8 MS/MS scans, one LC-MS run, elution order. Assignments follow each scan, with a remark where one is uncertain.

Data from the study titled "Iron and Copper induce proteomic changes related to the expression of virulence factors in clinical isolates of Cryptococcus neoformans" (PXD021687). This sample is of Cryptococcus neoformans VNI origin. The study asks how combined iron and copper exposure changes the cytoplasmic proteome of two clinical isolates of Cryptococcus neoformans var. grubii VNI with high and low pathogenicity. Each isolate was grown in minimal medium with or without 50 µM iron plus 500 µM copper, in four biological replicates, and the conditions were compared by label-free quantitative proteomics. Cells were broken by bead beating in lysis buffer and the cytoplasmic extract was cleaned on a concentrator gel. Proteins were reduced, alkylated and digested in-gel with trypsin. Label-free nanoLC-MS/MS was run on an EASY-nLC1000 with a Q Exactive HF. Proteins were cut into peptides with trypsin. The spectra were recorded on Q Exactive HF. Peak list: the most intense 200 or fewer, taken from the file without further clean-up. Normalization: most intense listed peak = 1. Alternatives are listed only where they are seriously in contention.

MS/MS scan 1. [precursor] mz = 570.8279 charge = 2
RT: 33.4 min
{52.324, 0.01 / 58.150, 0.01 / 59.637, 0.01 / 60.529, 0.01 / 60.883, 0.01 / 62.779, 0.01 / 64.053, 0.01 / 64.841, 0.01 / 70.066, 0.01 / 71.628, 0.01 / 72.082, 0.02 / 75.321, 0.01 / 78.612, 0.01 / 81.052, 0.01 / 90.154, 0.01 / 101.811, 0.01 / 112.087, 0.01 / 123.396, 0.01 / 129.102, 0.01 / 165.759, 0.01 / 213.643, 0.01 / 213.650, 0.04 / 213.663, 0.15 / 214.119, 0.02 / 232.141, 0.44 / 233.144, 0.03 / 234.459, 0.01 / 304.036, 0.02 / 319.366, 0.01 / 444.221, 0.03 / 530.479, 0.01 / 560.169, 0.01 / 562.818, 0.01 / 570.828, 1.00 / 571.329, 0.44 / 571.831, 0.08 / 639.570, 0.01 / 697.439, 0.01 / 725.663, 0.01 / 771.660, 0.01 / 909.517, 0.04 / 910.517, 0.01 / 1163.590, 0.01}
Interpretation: VNTLIRPDGR
ID confidence: very likely
Theoretical neutral mass: 1139.6411 Da; Bonds covered: 3 of 9; Measured neutral mass: 1139.641 Da
Marked peaks: 70.066 [imm P] | 72.082 [imm V] | 112.087 [imm R-NH3] | 214.119 [b(2)] | 232.141 [y(2)] | 233.144 [y(2) isotope] | 444.221 [y(4)] | 570.828 [precursor++] | 571.329 [precursor++ isotope] | 571.831 [precursor++ 2nd isotope] | 697.439 [b(6)] | 909.517 [b(8)] | 910.517 [b(8) isotope]

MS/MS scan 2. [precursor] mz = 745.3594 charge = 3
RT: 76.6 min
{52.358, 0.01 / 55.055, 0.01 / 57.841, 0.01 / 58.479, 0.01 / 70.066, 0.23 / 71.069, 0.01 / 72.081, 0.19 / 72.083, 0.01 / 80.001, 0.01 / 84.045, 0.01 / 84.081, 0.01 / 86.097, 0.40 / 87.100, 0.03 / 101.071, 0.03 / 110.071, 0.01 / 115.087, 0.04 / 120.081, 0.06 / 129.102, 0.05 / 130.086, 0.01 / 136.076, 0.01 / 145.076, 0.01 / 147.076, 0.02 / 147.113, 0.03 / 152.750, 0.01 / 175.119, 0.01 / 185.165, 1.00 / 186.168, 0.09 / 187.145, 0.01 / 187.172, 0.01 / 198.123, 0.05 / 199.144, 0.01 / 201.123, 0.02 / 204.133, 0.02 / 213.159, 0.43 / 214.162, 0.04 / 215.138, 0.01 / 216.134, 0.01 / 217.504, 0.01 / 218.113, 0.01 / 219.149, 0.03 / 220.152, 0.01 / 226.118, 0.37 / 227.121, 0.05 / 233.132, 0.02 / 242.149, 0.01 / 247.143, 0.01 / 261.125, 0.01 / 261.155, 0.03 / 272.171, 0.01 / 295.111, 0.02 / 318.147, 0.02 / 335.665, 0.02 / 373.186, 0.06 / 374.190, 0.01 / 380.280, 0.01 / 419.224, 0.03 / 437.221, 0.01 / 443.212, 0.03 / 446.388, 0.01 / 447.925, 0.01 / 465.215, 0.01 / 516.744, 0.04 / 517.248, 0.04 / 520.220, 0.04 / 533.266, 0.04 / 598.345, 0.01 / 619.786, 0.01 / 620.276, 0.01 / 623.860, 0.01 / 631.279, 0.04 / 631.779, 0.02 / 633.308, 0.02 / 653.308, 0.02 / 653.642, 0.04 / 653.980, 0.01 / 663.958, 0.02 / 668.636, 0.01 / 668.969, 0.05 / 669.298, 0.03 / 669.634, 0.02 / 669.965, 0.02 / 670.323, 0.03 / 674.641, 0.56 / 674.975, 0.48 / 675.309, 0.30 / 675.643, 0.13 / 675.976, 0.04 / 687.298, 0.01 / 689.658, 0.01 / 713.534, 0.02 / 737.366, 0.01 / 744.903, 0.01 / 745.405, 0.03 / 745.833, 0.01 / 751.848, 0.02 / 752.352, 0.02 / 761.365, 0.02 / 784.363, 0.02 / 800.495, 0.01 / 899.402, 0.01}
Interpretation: VIPQFM(ox)LQGGDFTNHNGTGGK
ID confidence: near certain
Theoretical neutral mass: 2233.0586 Da; Bonds covered: 12 of 20; Measured neutral mass: 2233.056 Da
Marked peaks: 70.066 [imm P] | 71.069 [imm P isotope] | 72.081 [imm V] | 84.045 [imm Q-NH3] | 84.081 [imm K-NH3] | 86.097 [imm L/I] | 87.100 [imm L/I isotope] | 101.071 [imm Q] | 110.071 [imm H] | 120.081 [imm F] | 129.102 [y(1)-H2O] | 130.086 [y(1)-NH3] | 147.113 [y(1)] | 185.165 [a(2)] | 186.168 [a(2) isotope] | 187.172 [a(2) 2nd isotope] | 198.123 [int PQ-CO] | 204.133 [y(2)] | 213.159 [b(2)] | 214.162 [b(2) isotope] | 226.118 [int PQ] | 227.121 [int PQ isotope] | 233.132 [int M(ox)L-CO] | 242.149 [int LQ] | 261.125 [int M(ox)L] | 261.155 [y(3)] | 295.111 [int FM(ox)] | 335.665 [y(7)++] | 373.186 [int PQF] | 374.190 [int PQF isotope] | 419.224 [y(5)] | 443.212 [y(9)++] | 516.744 [y(10)++] | 517.248 [y(10)++ isotope] | 520.220 [int PQFM(ox)] | 533.266 [y(6)] | 631.279 [y(13)++] | 631.779 [y(13)++ isotope] | 633.308 [int PQFM(ox)L] | 670.323 [y(7)] | 674.641 [y(19)+++] | 674.975 [y(19)+++ isotope] | 675.309 [y(19)+++ 2nd isotope] | 675.643 [y(19)+++ 3rd isotope] | 751.848 [y(15)++] | 752.352 [y(15)++ isotope] | 761.365 [int PQFM(ox)LQ] | 784.363 [y(8)]

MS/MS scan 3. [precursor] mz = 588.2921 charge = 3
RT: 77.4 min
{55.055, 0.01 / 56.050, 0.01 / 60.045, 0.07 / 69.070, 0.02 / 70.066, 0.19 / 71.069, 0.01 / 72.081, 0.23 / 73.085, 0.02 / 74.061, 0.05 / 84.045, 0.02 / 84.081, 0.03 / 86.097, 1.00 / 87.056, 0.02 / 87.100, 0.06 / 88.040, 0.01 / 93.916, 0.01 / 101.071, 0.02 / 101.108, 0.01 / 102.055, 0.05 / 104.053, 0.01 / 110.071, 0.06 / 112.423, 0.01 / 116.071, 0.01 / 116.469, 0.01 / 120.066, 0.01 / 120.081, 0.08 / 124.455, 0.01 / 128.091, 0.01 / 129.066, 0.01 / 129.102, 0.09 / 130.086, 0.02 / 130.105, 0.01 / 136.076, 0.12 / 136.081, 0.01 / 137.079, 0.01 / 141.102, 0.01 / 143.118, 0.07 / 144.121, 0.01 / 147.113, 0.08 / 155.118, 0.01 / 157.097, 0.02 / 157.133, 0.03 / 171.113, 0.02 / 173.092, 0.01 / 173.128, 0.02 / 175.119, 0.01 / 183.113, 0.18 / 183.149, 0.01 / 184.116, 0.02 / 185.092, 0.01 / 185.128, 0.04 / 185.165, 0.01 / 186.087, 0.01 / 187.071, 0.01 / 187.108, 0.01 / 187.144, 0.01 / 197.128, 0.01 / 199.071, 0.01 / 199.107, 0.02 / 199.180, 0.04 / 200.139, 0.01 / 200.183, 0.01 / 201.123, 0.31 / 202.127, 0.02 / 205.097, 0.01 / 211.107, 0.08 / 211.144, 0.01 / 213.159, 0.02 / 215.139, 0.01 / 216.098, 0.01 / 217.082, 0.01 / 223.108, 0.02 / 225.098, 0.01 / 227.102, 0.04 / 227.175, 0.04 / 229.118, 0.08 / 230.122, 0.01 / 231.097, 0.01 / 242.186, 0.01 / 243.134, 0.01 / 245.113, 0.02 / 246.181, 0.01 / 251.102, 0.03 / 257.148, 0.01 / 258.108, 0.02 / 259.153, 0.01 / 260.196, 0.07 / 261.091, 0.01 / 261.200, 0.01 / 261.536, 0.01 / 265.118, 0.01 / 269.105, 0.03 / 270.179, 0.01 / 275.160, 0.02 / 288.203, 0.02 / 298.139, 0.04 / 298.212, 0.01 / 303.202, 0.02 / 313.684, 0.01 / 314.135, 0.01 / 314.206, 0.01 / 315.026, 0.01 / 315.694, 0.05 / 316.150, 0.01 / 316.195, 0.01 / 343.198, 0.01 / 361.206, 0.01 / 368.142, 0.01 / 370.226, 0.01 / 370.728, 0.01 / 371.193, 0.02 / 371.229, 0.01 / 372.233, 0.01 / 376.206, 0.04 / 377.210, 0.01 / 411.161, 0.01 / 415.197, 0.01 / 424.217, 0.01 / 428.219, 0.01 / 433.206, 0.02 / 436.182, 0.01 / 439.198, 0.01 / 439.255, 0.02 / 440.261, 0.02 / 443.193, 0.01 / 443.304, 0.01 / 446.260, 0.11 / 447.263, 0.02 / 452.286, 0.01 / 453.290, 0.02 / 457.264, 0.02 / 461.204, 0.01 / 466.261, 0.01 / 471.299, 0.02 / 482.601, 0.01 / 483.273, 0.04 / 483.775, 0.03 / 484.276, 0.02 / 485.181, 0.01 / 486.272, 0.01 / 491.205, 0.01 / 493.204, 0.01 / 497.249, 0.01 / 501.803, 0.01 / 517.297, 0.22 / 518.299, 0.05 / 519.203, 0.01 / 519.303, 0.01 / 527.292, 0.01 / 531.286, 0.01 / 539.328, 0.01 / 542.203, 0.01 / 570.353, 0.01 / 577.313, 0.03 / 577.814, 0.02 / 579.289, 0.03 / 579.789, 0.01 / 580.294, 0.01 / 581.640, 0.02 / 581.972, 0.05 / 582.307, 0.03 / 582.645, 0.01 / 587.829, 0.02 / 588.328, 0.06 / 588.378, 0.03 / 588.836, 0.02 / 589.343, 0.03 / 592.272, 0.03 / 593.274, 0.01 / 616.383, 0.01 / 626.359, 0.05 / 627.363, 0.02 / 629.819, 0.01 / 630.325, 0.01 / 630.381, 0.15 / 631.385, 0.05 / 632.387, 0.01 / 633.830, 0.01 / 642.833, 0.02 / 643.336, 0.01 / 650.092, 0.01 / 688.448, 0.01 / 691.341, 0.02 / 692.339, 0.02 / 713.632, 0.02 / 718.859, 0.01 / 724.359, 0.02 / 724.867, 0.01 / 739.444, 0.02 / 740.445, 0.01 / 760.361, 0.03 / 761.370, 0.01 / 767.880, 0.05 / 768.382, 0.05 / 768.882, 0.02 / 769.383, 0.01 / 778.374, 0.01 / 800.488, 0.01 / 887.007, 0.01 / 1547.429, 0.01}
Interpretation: EVSYMHSEGILAGELK
ID confidence: near certain
Theoretical neutral mass: 1761.8607 Da; Bonds covered: 10 of 15; Measured neutral mass: 1761.854 Da
Marked peaks: 60.045 [imm S] | 72.081 [imm V] | 73.085 [imm V isotope] | 74.061 [y(1)++] | 84.045 [imm E-H2O] | 84.081 [imm K-NH3] | 86.097 [imm L/I] | 87.100 [imm L/I isotope] | 101.071 [int AG-CO] | 101.108 [imm K] | 102.055 [a(1)] | 104.053 [imm M] | 110.071 [imm H] | 129.066 [int AG] | 129.102 [y(1)-H2O] | 130.086 [y(1)-NH3] | 130.105 [y(1)-H2O isotope] | 136.076 [imm Y] | 137.079 [imm Y isotope] | 143.118 [int GI-CO] | 144.121 [int GI-CO isotope] | 147.113 [y(1)] | 157.133 [int LA-CO] | 171.113 [int GI] | 185.128 [int LA] | 187.071 [int EG] | 187.108 [int VS] | 199.071 [int SE-H2O] | 199.180 [int IL-CO] | 200.183 [int IL-CO isotope] | 201.123 [a(2)] | 202.127 [a(2) isotope] | 211.107 [b(2)-H2O] | 215.139 [int EL-CO] | 217.082 [int SE] | 223.108 [int SY-CO] | 225.098 [int HS] | 227.175 [int IL] | 229.118 [b(2)] | 230.122 [b(2) isotope] | 242.186 [y(2)-H2O] | 243.134 [int EL] | 251.102 [int SY] | 258.108 [int AGE] | 259.153 [y(5)++] | 260.196 [y(2)] | 261.200 [y(2) isotope] | 269.105 [int MH] | 298.139 [b(3)-H2O] | 298.212 [int ILA] | 315.694 [y(6)++] | 316.150 [b(3)] | 316.195 [y(6)++ isotope] | 371.193 [int LAGE] | 371.229 [y(3)-H2O] | 411.161 [int HSEG] | 446.260 [y(4)] | 447.263 [y(4) isotope] | 461.204 [b(4)-H2O] | 485.181 [int MHSE] | 517.297 [y(5)] | 518.299 [y(5) isotope] | 519.203 [int SYMH] | 519.303 [y(5) 2nd isotope] | 577.313 [y(11)++] | 577.814 [y(11)++ isotope] | 630.381 [y(6)] | 631.385 [y(6) isotope] | 632.387 [y(6) 2nd isotope] | 633.830 [y(12)-H2O++] | 642.833 [y(12)++] | 643.336 [y(12)++ isotope] | 724.359 [y(13)++] | 724.867 [y(13)++ isotope] | 767.880 [y(14)++] | 768.382 [y(14)++ isotope] | 768.882 [y(14)++ 2nd isotope] | 769.383 [y(14)++ 3rd isotope] | 800.488 [y(8)]

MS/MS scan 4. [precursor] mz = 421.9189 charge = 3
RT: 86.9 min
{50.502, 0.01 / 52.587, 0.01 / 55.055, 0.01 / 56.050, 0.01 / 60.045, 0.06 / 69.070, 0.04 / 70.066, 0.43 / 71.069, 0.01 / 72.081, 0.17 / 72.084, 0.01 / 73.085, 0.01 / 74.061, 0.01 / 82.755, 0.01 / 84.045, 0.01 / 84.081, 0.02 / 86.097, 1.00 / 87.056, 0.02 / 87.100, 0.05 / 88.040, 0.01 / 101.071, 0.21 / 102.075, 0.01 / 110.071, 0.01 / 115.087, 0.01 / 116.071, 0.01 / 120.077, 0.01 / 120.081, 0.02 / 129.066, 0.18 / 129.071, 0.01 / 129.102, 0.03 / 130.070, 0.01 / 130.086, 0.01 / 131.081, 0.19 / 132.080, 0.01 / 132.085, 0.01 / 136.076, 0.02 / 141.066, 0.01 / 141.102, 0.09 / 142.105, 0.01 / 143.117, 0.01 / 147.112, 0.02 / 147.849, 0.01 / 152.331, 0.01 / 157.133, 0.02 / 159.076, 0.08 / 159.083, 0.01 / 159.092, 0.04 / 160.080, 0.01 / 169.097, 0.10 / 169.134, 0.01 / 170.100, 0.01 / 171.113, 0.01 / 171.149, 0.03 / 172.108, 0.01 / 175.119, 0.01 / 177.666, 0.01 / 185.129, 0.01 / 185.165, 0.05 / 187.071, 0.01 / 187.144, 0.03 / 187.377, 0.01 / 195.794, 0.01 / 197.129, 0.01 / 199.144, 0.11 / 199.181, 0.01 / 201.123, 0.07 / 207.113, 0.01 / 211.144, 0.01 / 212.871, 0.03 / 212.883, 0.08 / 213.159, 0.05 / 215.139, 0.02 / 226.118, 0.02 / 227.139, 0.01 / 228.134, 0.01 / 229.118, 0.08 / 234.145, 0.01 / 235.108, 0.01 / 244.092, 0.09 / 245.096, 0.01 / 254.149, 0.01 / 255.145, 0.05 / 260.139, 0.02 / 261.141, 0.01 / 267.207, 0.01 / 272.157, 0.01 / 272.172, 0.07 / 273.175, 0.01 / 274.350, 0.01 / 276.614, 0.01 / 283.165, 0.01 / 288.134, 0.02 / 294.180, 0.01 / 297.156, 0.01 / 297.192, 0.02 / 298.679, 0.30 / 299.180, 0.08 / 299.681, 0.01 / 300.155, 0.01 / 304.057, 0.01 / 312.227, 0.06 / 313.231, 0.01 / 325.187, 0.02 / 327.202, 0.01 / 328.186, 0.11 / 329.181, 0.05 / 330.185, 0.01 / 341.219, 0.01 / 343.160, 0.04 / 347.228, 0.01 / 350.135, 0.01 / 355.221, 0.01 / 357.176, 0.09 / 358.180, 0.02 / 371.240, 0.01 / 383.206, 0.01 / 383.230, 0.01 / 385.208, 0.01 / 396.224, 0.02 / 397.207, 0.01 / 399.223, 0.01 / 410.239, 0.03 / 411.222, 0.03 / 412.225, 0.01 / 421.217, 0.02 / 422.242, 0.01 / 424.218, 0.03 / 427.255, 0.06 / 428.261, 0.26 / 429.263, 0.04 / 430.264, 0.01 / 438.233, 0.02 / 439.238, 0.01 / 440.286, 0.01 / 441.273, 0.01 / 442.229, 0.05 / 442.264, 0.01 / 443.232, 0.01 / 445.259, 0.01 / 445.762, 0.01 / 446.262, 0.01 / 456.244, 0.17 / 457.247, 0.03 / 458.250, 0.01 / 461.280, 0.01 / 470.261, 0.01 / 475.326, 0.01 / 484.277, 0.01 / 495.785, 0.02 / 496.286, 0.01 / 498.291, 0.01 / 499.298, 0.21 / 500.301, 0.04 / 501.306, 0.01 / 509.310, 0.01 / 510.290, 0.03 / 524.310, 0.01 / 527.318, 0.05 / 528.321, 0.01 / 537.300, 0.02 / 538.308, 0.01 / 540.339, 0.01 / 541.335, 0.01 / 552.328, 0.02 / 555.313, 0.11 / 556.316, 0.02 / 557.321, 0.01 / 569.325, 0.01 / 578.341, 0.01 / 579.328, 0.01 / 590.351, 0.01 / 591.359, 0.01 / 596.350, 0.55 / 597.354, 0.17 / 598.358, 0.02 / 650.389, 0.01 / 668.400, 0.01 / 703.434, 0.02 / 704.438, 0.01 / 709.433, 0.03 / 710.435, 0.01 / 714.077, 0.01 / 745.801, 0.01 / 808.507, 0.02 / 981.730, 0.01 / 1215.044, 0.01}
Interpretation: GADIVVIPAGVPR
ID confidence: near certain
Theoretical neutral mass: 1262.7347 Da; Bonds covered: 11 of 12; Measured neutral mass: 1262.735 Da
Marked peaks: 70.066 [imm P] | 71.069 [imm P isotope] | 72.081 [imm V] | 73.085 [imm V isotope] | 86.097 [imm L/I] | 87.100 [imm L/I isotope] | 88.040 [imm D] | 101.071 [a(2)] | 102.075 [a(2) isotope] | 129.066 [b(2)] | 130.070 [b(2) isotope] | 141.102 [int PA-CO] | 142.105 [int PA-CO isotope] | 159.076 [int AD-CO] | 160.080 [int AD-CO isotope] | 169.097 [int PA] | 169.134 [int VP-CO] | 170.100 [int PA isotope] | 171.149 [int VV-CO] | 175.119 [y(1)] | 185.165 [int IV-CO] | 187.071 [int AD] | 197.129 [int VP] | 199.144 [int VV] | 201.123 [int DI-CO] | 211.144 [int IP] | 213.159 [int IV] | 226.118 [int PAG] | 228.134 [int AGV] | 229.118 [int DI] | 244.092 [b(3)] | 245.096 [b(3) isotope] | 254.149 [int GVP] | 255.145 [y(2)-NH3] | 272.172 [y(2)] | 273.175 [y(2) isotope] | 298.679 [y(6)++] | 299.180 [y(6)++ isotope] | 299.681 [y(6)++ 2nd isotope] | 300.155 [int ADI] | 312.227 [int IVV] | 313.231 [int IVV isotope] | 325.187 [int PAGV] | 328.186 [int DIV] | 329.181 [a(4)] | 330.185 [a(4) isotope] | 355.221 [y(7)++] | 357.176 [b(4)] | 358.180 [b(4) isotope] | 371.240 [y(3)] | 399.223 [int ADIV] | 422.242 [int PAGVP] | 427.255 [int DIVV] | 428.261 [y(4)] | 429.263 [y(4) isotope] | 430.264 [y(4) 2nd isotope] | 438.233 [b(5)-H2O] | 439.238 [b(5)-H2O isotope] | 456.244 [b(5)] | 457.247 [b(5) isotope] | 458.250 [b(5) 2nd isotope] | 499.298 [y(5)] | 500.301 [y(5) isotope] | 501.306 [y(5) 2nd isotope] | 527.318 [a(6)] | 528.321 [a(6) isotope] | 537.300 [b(6)-H2O] | 538.308 [b(6)-H2O isotope] | 555.313 [b(6)] | 556.316 [b(6) isotope] | 557.321 [b(6) 2nd isotope] | 579.328 [y(6)-NH3] | 596.350 [y(6)] | 597.354 [y(6) isotope] | 598.358 [y(6) 2nd isotope] | 650.389 [b(7)-H2O] | 668.400 [b(7)] | 709.433 [y(7)] | 710.435 [y(7) isotope] | 808.507 [y(8)]

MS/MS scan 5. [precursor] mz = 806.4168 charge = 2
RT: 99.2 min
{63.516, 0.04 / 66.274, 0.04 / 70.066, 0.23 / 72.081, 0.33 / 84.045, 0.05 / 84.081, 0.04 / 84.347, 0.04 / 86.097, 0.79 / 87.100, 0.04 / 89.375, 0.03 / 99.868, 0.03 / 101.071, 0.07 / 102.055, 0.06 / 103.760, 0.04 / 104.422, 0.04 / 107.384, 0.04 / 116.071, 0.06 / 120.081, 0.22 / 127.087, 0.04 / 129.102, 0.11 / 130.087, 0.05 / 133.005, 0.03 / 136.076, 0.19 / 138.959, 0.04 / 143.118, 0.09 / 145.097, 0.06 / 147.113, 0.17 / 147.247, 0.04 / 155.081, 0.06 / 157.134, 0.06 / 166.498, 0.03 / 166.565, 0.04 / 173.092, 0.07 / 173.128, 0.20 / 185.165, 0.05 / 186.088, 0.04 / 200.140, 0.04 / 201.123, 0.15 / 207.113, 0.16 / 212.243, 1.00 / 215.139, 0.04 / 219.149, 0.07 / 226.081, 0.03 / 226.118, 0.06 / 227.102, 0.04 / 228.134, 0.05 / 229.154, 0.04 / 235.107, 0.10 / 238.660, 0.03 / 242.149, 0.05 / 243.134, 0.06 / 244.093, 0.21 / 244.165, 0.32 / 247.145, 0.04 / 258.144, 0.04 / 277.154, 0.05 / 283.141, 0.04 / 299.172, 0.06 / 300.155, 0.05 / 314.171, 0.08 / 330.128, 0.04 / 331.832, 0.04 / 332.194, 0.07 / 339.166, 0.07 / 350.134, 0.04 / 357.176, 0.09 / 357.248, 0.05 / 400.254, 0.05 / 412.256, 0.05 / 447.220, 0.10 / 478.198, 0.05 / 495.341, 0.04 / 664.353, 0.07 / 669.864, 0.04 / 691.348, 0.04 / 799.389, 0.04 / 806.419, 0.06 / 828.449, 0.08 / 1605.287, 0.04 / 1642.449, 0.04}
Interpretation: ENLANELGELEGVPK
ID confidence: very likely
Theoretical neutral mass: 1610.8152 Da; Bonds covered: 6 of 14; Measured neutral mass: 1610.819 Da
Marked peaks: 70.066 [imm P] | 72.081 [imm V] | 84.045 [imm E-H2O] | 84.081 [imm K-NH3] | 86.097 [imm L/I] | 87.100 [imm L/I isotope] | 102.055 [a(1)] | 129.102 [y(1)-H2O] | 130.087 [y(1)-NH3] | 147.113 [y(1)] | 226.081 [b(2)-H2O] | 244.093 [b(2)] | 244.165 [y(2)] | 299.172 [int NLA] | 300.155 [int ELG] | 339.166 [b(3)-H2O] | 357.176 [b(3)] | 400.254 [y(4)] | 806.419 [precursor++] | 828.449 [y(8)]

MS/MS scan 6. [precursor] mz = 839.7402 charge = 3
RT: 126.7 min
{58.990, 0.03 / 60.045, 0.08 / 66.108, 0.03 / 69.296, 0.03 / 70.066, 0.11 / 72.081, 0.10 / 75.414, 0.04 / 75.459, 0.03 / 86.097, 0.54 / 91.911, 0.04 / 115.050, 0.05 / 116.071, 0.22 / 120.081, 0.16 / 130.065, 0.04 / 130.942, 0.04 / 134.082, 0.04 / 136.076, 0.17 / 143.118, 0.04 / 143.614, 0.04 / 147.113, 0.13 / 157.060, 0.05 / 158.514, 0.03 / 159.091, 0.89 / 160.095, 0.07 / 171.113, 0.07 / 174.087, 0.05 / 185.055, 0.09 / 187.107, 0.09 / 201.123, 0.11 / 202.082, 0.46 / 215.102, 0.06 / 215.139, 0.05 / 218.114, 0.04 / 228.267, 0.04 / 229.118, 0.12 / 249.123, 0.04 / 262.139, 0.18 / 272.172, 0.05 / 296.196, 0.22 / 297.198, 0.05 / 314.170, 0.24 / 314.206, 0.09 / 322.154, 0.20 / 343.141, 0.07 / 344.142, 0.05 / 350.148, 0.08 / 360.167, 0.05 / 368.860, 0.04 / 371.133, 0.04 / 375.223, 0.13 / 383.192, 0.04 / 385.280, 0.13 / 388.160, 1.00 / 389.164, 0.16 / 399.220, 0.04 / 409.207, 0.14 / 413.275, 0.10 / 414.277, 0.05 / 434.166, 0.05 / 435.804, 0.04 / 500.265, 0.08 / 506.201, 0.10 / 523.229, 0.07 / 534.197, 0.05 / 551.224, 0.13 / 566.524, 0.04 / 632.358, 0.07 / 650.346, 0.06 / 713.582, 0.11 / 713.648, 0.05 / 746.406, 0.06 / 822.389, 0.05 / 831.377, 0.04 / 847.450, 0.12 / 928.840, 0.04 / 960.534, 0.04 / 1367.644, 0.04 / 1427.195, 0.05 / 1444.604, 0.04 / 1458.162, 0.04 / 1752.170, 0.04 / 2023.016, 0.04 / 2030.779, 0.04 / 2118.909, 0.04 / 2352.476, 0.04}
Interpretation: SNWYPPGHGDIFDALTNSGLLDK
ID confidence: very likely
Theoretical neutral mass: 2516.1972 Da; Bonds covered: 10 of 22; Measured neutral mass: 2516.199 Da
Marked peaks: 60.045 [a(1)] | 70.066 [imm P] | 86.097 [imm L/I] | 120.081 [imm F] | 136.076 [imm Y] | 143.118 [int GL-CO] | 147.113 [y(1)] | 159.091 [imm W] | 160.095 [imm W isotope] | 171.113 [int GL] | 174.087 [a(2)] | 185.055 [b(2)-NH3] | 201.123 [int DI-CO] | 202.082 [b(2)] | 215.139 [int LT] | 229.118 [int DI] | 262.139 [y(2)] | 322.154 [int WY-CO] | 350.148 [int WY] | 360.167 [a(3)] | 371.133 [b(3)-NH3] | 375.223 [y(3)] | 388.160 [b(3)] | 389.164 [b(3) isotope] | 399.220 [int GLLD] | 523.229 [a(4)] | 534.197 [b(4)-NH3] | 551.224 [b(4)] | 632.358 [y(6)] | 746.406 [y(7)] | 847.450 [y(8)] | 960.534 [y(9)]

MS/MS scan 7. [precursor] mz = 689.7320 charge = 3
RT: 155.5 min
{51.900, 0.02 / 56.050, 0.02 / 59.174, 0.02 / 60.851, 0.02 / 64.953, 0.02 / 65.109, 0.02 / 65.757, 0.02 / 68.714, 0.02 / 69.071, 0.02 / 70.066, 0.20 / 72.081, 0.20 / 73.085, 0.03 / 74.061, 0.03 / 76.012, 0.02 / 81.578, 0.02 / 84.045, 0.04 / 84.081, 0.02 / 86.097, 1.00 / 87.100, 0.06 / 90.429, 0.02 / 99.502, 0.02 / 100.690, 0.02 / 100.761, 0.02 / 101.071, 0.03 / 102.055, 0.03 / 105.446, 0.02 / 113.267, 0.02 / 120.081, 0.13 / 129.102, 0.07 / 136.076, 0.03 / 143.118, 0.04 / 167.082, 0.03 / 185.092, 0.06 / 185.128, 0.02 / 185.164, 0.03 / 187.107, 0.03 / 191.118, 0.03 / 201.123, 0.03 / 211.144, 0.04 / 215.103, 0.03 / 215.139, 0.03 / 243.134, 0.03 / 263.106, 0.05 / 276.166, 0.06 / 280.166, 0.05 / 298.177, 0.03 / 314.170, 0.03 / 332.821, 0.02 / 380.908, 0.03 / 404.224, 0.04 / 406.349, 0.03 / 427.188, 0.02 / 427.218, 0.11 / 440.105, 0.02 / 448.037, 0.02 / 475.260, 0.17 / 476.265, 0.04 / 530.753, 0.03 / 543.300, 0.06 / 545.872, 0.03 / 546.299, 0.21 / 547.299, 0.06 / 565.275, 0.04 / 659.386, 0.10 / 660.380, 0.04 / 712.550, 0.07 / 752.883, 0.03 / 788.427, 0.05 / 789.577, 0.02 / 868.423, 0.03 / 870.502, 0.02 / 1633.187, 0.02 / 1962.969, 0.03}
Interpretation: KISALQDILPSLEIAAQTR
ID confidence: very likely
Theoretical neutral mass: 2066.1736 Da; Bonds covered: 7 of 18; Measured neutral mass: 2066.174 Da
Marked peaks: 70.066 [imm P] | 74.061 [imm T] | 84.045 [imm E-H2O] | 84.081 [imm K-NH3] | 86.097 [imm L/I] | 87.100 [imm L/I isotope] | 101.071 [imm Q] | 102.055 [imm E] | 167.082 [int PS-H2O] | 185.092 [int PS] | 185.128 [int AL] | 201.123 [int IS] | 211.144 [int LP] | 215.139 [int LE-CO] | 243.134 [int LE] | 276.166 [y(2)] | 280.166 [int LPS-H2O] | 298.177 [int LPS] | 314.170 [int EIA] | 404.224 [y(3)] | 427.218 [int PSLE] | 475.260 [y(4)] | 476.265 [y(4) isotope] | 543.300 [y(10)++] | 546.299 [y(5)] | 547.299 [y(5) isotope] | 659.386 [y(6)] | 788.427 [y(7)]

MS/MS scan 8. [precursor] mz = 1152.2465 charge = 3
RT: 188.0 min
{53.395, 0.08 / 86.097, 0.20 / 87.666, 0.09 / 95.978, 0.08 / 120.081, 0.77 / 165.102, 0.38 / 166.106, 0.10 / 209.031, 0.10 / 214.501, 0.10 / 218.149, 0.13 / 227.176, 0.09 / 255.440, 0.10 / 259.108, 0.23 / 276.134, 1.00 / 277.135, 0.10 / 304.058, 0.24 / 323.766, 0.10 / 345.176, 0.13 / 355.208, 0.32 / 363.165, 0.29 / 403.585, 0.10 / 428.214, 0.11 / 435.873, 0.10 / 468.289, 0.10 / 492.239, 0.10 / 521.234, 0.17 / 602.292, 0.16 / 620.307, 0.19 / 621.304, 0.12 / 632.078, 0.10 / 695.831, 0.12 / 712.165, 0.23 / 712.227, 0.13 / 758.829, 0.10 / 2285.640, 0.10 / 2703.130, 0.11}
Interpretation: FQSSAVMALQEASEAYLVSLFEDTNLAAIHAK
ID confidence: toss-up
Measured neutral mass: 3453.718 Da
Marked peaks: 86.097 [imm L/I] | 120.081 [imm F] | 218.149 [y(2)] | 259.108 [b(2)-NH3] | 276.134 [b(2)] | 277.135 [b(2) isotope] | 345.176 [int SSAV] | 355.208 [y(3)] | 363.165 [b(3)] | 468.289 [y(4)] | 521.234 [b(5)] | 602.292 [b(6)-H2O] | 620.307 [b(6)]